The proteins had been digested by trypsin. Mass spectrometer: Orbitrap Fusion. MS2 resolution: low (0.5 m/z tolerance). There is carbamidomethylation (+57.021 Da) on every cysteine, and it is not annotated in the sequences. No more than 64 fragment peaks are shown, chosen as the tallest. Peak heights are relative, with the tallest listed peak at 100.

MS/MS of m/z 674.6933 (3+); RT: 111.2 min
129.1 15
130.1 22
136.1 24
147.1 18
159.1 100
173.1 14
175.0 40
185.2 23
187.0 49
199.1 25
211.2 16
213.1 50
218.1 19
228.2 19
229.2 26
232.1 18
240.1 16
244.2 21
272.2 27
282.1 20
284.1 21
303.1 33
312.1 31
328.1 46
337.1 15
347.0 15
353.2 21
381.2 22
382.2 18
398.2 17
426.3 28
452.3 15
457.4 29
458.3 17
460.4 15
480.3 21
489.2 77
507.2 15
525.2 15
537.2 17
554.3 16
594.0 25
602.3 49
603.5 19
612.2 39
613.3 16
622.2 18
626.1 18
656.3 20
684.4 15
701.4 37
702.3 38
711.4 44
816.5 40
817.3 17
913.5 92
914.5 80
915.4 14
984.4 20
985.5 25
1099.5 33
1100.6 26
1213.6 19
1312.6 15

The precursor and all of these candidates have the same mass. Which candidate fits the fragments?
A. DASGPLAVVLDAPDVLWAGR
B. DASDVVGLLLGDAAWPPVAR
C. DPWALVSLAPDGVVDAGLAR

Answer: A

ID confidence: very high
Annotation: 159.1: immonium W, 175.0: y_1, 187.0: b_2, 232.1: y_2, 303.1: y_3, 457.4: y_8++, 489.2: y_4, 602.3: y_5, 612.2: b_7, 613.3: b_7 isotope, 656.3: y_12++, 701.4: y_6, 816.5: y_7, 817.3: y_7 isotope, 913.5: y_8, 984.4: y_9, 1099.5: y_10, 1100.6: y_10 isotope